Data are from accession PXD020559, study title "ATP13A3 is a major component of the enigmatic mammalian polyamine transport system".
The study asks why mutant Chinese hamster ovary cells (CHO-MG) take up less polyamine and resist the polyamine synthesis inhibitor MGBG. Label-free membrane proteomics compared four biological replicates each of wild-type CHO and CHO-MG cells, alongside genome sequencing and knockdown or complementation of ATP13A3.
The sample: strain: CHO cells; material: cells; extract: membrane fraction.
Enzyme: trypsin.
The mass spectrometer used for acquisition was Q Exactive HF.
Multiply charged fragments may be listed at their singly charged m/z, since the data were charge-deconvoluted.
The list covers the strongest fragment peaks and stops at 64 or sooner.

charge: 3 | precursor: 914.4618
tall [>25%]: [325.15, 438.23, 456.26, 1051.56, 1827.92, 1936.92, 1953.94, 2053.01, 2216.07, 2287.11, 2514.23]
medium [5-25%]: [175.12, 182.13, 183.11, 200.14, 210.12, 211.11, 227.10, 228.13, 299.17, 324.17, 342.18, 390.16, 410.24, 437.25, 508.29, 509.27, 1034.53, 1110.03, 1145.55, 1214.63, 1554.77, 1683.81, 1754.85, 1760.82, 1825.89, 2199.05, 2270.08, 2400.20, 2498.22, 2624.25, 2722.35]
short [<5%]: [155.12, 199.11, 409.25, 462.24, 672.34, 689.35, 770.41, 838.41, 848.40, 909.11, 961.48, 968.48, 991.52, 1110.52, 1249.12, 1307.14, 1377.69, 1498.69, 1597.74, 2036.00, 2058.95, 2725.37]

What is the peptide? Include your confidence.
QVNLAYVQAAEC[Carbamidomethyl]LTEPVNREPPSR
Probability: 0.99

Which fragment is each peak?
* 175.12 = y1+
* 199.11 = int(EP-CO)
* 200.14 = a2+
* 210.12 = b2-H2O+
* 211.11 = b2-NH3+
* 227.10 = int(EP)
* 228.13 = b2+
* 299.17 = int(NLA)
* 324.17 = b3-H2O+
* 325.15 = b3-NH3+
* 342.18 = b3+
* 437.25 = b4-H2O+
* 438.23 = b4-NH3+
* 456.26 = y4+
* 462.24 = int(NLAY)
* 508.29 = b5-H2O+
* 509.27 = b5-NH3+
* 689.35 = b6+
* 770.41 = b7-H2O+
* 838.41 = y7-NH3+
* 968.48 = y17-H2O++
* 1034.53 = y9-NH3+
* 1051.56 = y9+
* 1554.77 = y13+
* 1683.81 = y14+
* 1754.85 = y15+
* 1825.89 = y16+
* 1936.92 = y17-NH3+
* 1953.94 = y17+
* 2036.00 = y18-NH3+
* 2053.01 = y18+
* 2199.05 = y19-NH3+
* 2216.07 = y19+
* 2270.08 = y20-NH3+
* 2287.11 = y20+
* 2400.20 = y21+
* 2514.23 = y22+